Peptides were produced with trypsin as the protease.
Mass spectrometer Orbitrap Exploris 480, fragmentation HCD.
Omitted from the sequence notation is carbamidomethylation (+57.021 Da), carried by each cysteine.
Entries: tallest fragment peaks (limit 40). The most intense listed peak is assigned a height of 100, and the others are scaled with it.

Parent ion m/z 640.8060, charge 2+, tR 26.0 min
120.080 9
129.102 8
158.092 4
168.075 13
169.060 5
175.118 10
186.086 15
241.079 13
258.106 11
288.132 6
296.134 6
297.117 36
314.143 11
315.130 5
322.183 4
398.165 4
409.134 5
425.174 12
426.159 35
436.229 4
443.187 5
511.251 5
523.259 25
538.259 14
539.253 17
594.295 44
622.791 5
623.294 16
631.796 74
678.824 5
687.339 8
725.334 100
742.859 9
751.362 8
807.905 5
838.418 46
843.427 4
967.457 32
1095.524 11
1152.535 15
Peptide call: QGQEIMASNFR
Conf.: firm, 99%
Calculated monoisotopic mass: 1279.5979 Da | Order not fixed by the main ion series: none
Assigned peaks: 175.118 y1; 322.183 y2; 436.229 y3; 523.259 y4; 594.295 y5; 725.334 y6; 838.418 y7; 967.457 y8; 1095.524 y9; 1152.535 y10; 186.086 b2; 314.143 b3; 443.187 b4; 539.253 y9-H2O^2+; 168.075 b2-H2O; 169.060 b2-NH3; 296.134 b3-H2O; 297.117 b3-NH3; 425.174 b4-H2O; 426.159 b4-NH3; 538.259 b5-H2O; 158.092 a2; 631.796 precursor-H2O^2+; 258.106 int QE; 315.130 int GQE; 120.080 Imm-F